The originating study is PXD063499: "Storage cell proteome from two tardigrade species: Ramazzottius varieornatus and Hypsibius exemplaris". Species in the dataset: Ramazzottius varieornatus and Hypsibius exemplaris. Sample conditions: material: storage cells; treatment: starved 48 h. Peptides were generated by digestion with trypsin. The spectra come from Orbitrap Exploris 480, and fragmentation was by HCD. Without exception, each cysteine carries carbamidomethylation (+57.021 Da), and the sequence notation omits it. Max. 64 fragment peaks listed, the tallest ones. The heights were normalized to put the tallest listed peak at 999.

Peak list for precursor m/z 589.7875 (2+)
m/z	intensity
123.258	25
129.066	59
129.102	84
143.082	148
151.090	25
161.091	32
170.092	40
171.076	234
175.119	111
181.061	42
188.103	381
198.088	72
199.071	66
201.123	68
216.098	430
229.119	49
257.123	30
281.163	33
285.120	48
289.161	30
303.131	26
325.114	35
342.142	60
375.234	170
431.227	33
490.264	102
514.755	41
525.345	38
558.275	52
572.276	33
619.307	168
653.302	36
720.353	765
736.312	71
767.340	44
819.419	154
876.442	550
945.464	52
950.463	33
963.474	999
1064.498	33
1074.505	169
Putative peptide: NTSGVTEDSLR, probability 0.99
Molecular formula: C46H79N15O21 | Theoretical neutral mass: 1177.5575 Da | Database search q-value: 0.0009 | Precursor neutral mass: 1177.560 Da | Order not fixed by the main ion series: N1-T2, S9-L10
Marked peaks:
* 175.119 = y1
* 375.234 = y3
* 490.264 = y4
* 619.307 = y5
* 720.353 = y6
* 819.419 = y7
* 876.442 = y8
* 963.474 = y9
* 216.098 = b2
* 303.131 = b3
* 945.464 = y9-H2O
* 198.088 = b2-H2O
* 199.071 = b2-NH3
* 285.120 = b3-H2O
* 342.142 = b4-H2O
* 188.103 = a2
* 201.123 = internal-VT